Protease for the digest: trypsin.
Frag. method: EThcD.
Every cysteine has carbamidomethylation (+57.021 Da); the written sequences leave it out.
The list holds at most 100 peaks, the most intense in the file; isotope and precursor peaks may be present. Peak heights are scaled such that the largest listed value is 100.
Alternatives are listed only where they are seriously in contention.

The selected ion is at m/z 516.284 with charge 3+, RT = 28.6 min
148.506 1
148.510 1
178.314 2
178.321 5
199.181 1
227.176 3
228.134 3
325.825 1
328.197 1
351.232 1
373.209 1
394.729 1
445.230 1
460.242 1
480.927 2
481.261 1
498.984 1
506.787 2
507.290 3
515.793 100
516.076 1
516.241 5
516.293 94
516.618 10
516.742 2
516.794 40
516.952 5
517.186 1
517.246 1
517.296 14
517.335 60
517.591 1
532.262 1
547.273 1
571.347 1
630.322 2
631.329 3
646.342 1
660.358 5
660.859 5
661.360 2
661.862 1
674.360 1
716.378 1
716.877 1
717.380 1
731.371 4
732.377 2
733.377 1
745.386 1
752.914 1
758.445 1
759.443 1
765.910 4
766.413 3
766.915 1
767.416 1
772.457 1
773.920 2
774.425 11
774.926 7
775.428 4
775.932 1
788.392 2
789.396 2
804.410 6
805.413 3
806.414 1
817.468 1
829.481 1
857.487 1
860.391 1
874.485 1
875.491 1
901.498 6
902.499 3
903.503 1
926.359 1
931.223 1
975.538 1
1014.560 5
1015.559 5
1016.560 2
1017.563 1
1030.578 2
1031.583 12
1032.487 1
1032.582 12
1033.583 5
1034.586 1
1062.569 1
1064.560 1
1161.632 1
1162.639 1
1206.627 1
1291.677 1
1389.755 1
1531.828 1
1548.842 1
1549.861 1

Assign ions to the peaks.
228.134 = b2; 660.358 = y13^2+; 660.859 = y13^2+ isotope; 661.360 = y13^2+ 2nd isotope; 661.862 = y13^2+ 3rd isotope; 674.360 = z6; 716.378 = z14^2+; 716.877 = z14^2+ isotope; 717.380 = z14^2+ 2nd isotope; 773.920 = p^2+; 817.468 = c8; 874.485 = c9; 875.491 = c9 isotope; 975.538 = c10; 1062.569 = c11; 1064.560 = z10; 1161.632 = c12; 1162.639 = c12 isotope; 1206.627 = z12; 1389.755 = c14

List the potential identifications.
VQPAAHPVGTSVEVR
Match confidence: 99%
Likely interfering peptide: LIGTVSSPEK (2+, m/z 515.79): 227.176 = b2; 373.209 = y3; 460.242 = y4; 547.273 = y5; 571.347 = b6; 646.342 = y6; 804.410 = y8